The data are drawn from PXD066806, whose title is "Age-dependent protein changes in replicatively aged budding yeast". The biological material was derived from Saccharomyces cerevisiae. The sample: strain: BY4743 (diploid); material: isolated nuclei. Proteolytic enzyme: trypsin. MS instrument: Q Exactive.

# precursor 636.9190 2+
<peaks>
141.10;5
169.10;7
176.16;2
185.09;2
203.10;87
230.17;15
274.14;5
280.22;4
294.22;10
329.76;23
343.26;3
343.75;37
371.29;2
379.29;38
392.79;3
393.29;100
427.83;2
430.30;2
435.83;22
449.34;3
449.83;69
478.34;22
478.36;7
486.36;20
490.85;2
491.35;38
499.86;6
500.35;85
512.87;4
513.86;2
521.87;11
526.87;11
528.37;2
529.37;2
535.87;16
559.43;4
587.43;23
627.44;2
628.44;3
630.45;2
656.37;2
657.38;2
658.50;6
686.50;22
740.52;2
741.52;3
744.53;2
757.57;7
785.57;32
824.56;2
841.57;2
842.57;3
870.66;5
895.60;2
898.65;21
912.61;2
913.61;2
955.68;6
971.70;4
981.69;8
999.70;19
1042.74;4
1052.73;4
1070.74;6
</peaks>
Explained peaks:
y2 +PS 203.10
y3 +A 274.14
b1 +[+229.1629]-K[+229.1629] 587.43
b2 +V 686.50
b3 +V 785.57
b4 +I 898.65
b4++ 449.83
b5 +T 999.70
b5++ 500.35
b6 +A 1070.74
b6++ 535.87
y2-H2O 185.09
b5-H2O 981.69
b5-H2O++ 491.35
b6-H2O 1052.73
b6-H2O++ 526.87
a1 559.43
a2 658.50
a3 757.57
a4 870.66
a5 971.70
a6 1042.74
int AP-CO 141.10
int AP 169.10
tag ion 230.17
Assignment: [+229.1629]-K[+229.1629]VVITAPS - 99%
Mods: a TMT 6/10/11-plex tag on the N-terminus and a TMT 6/10/11-plex tag on K1
Precursor mass error: +1.2 ppm
Share of listed intensity explained: 58%
Cleavages seen: 6 of 7
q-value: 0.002
Measured neutral mass: 1271.823 Da